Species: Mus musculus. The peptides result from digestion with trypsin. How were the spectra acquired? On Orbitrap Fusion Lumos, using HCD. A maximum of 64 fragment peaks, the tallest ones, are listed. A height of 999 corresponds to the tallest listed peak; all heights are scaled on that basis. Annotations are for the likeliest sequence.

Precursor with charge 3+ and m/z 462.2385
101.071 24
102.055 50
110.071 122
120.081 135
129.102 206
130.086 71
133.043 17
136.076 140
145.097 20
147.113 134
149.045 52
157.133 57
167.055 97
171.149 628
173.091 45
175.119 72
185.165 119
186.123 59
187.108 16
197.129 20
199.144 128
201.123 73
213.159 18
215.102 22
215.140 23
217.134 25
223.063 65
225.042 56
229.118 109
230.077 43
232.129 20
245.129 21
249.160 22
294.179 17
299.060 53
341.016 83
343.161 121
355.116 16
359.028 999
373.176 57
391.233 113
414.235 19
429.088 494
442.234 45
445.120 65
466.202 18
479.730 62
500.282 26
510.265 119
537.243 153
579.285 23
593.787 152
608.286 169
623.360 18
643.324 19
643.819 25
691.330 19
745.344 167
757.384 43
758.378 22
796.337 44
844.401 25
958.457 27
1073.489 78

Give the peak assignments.
147.113  y1 +K
294.179  y2 +F
391.233  y3 +P
608.286  y5 +GC[Carbamidomethyl]
745.344  y6 +H
373.176  y6++
958.457  y8 +NV
479.730  y8++
1073.489  y9 +D
537.243  y9++
593.787  y10++ +I
643.324  y11++ +V
199.144  b2 +VV
129.102  y1-H2O
130.086  y1-NH3
171.149  a2
343.161  int. IDN
355.116  int. HGC[Carbamidomethyl]
466.202  int. DNVH
110.071  H immonium
120.081  F immonium
133.043  C(cam) immonium

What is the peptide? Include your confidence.
1) VVIDNVHGC[Carbamidomethyl]PFK, probability 99%

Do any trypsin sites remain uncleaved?
No.

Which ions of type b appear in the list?
b2.

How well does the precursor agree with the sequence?
That is an error of -2.3 ppm, since the calculated m/z is 462.2396.